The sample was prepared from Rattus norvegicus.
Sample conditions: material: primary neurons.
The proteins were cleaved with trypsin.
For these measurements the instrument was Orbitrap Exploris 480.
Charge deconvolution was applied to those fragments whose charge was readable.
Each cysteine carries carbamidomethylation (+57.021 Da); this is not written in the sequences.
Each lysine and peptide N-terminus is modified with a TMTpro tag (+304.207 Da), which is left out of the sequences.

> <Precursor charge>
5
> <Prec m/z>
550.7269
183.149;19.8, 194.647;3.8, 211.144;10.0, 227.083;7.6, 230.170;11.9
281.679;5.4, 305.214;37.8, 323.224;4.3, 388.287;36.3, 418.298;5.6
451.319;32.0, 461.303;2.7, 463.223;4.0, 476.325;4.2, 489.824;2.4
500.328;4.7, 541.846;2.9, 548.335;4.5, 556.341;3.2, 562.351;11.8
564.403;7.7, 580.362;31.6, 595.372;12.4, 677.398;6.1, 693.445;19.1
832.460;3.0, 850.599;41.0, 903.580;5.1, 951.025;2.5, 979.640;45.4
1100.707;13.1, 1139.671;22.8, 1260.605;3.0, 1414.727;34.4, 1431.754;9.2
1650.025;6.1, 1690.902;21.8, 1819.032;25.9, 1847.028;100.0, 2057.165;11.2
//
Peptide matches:
1. LKECCDKPLLEK	near certain
Calculated monoisotopic mass: 2748.6024 Da
Precursor error: -1.6 ppm
Intensity explained: 73%
Backbone bonds with an ion: 9 of 11
From protein: Albumin (ALB, P02769)
Organism: Bos taurus
Observed mass: 2748.598 Da
Labelled peaks:
- internal PL-CO, 183.149
- internal PL, 211.144
- y(2)-H2O++, 281.679
- whole tag, 305.214
- b(1), 418.298
- y(1), 451.319
- internal DK, 548.335
- y(2)-H2O, 562.351
- y(2), 580.362
- y(3), 693.445
- b(2), 850.599
- y(5), 903.580
- b(3), 979.640
- b(4), 1139.671
- b(6), 1414.727
- a(7), 1819.032
- b(7), 1847.028
- b(9), 2057.165